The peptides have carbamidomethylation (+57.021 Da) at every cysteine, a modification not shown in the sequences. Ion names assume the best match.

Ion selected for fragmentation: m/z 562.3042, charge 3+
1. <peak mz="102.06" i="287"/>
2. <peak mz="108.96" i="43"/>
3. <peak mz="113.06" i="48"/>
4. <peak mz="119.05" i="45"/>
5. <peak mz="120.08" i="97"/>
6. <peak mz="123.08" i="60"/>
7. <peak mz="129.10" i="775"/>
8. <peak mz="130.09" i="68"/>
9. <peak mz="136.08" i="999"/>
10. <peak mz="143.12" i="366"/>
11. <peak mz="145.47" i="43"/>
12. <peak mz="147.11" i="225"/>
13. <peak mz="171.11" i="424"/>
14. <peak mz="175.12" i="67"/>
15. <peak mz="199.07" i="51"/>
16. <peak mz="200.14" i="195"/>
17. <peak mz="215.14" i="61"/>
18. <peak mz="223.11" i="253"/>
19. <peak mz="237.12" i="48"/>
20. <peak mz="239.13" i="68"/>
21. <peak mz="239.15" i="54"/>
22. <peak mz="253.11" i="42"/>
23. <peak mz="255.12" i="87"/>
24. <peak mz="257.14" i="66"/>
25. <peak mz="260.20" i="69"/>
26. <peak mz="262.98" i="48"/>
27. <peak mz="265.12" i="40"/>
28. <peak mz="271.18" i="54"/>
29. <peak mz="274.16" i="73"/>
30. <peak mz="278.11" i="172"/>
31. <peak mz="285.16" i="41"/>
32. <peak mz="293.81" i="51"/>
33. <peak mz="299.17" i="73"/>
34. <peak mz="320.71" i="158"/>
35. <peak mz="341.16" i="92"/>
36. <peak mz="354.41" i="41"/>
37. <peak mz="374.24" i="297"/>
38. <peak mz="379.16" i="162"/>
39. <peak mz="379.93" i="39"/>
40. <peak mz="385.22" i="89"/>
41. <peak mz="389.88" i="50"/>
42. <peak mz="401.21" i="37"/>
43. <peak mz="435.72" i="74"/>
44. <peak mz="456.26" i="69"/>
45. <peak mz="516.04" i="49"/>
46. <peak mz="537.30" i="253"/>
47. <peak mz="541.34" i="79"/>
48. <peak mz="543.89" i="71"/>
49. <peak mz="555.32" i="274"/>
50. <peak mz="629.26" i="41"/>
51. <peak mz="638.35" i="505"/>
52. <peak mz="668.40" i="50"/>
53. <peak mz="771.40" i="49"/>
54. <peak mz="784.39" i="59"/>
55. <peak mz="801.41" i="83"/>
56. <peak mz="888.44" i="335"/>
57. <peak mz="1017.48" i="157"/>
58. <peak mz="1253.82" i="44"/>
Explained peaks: 147.11 -> y_1 +K; 260.20 -> y_2 +I; 374.24 -> y_3 +N; 537.30 -> y_4 +Y; 638.35 -> y_5 +T; 801.41 -> y_6 +Y; 401.21 -> y_6++; 888.44 -> y_7 +S; 1017.48 -> y_8 +E; 171.11 -> b_2 +VA; 555.32 -> b_6; 668.40 -> b_7 +L; 129.10 -> y_1-H2O; 130.09 -> y_1-NH3; 784.39 -> y_6-NH3; 435.72 -> y_7-H2O++; 143.12 -> a_2; 200.14 -> AK internal; 237.12 -> YT-CO internal; 265.12 -> YT internal; 271.18 -> AAK internal; 278.11 -> YN internal; 299.17 -> NAL internal; 379.16 -> TYN internal; 385.22 -> AAKN internal; 102.06 -> imm. E; 136.08 -> imm. Y
Top candidate: VAAKNALESYTYNIK (0.99)
Precursor mass error: +4.5 ppm | Intensity explained: 75% | Taxon: Homo sapiens | Neutral mass: 1683.891 Da | Residues the ladder does not order: V1-A2, A3-A6

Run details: The specimen is from Homo sapiens. The sample: material: ejaculated spermatozoa. The proteins had been digested by trypsin. Which fragmentation method? HCD.